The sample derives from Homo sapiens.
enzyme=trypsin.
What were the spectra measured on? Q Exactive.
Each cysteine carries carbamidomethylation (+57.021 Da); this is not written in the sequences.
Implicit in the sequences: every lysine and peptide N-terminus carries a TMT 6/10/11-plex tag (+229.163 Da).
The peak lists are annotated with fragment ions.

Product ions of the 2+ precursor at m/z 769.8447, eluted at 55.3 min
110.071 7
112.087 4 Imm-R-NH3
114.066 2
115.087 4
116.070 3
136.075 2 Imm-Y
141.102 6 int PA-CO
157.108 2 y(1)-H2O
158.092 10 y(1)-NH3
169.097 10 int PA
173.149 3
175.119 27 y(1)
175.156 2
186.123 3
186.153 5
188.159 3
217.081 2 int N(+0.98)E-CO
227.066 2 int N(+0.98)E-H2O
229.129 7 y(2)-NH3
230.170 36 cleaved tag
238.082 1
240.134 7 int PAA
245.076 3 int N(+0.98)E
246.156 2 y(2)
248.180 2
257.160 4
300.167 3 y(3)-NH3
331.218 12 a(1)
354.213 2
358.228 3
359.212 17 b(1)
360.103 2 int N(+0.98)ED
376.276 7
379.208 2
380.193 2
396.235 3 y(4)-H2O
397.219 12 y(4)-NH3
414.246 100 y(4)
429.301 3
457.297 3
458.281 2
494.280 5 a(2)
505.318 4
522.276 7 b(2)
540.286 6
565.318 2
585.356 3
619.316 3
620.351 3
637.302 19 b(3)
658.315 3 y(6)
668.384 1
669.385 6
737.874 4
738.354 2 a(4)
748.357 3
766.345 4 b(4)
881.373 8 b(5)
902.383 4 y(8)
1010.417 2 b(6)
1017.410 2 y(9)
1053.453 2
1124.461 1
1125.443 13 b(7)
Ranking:
- EYN(+0.98)EDEDPAAR, very strong
Modified residues: deamidation on N3 | Calculated mass: 1537.6735 Da | Error: +0.9 ppm | Bonds covered: 9 of 10 | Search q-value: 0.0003